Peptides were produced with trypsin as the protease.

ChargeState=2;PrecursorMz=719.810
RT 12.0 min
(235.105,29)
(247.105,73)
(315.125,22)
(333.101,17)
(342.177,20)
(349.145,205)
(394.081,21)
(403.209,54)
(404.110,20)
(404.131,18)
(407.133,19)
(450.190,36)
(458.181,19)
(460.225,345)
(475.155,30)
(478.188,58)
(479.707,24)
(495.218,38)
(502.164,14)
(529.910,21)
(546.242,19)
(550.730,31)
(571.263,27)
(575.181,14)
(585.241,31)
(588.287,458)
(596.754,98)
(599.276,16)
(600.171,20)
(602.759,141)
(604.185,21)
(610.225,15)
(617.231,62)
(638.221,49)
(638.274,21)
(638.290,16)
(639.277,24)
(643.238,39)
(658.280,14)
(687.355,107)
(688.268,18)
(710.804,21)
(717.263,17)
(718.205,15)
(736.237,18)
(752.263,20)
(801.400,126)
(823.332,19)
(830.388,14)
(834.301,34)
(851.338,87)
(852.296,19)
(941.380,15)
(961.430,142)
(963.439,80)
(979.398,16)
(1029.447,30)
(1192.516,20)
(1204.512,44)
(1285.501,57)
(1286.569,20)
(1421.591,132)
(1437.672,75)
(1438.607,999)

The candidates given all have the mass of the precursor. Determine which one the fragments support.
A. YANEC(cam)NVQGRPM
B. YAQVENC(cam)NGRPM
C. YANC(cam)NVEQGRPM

Result: A, YANEC(cam)NVQGRPM. Totals of matched b and y ions: 18 for A, 9 for B and 12 for C.

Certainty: secure, 99%
Interpreted peaks: 235.105 [b2], 247.105 [y2], 315.125 [internal ANE], 342.177 [internal NVQ], 349.145 [b3], 403.209 [y3], 460.225 [y4], 475.155 [internal ANEC(cam)], 478.188 [b4], 571.263 [y5-NH3], 588.287 [y5], 596.754 [b10++], 602.759 [y10++], 610.225 [a5], 638.221 [b5], 638.290 [y11++], 687.355 [y6], 710.804 [prec-H2O++], 752.263 [b6], 801.400 [y7], 823.332 [a7], 834.301 [b7-NH3], 851.338 [b7], 961.430 [y8], 979.398 [b8], 1192.516 [b10], 1204.512 [y10], 1438.607 [prec]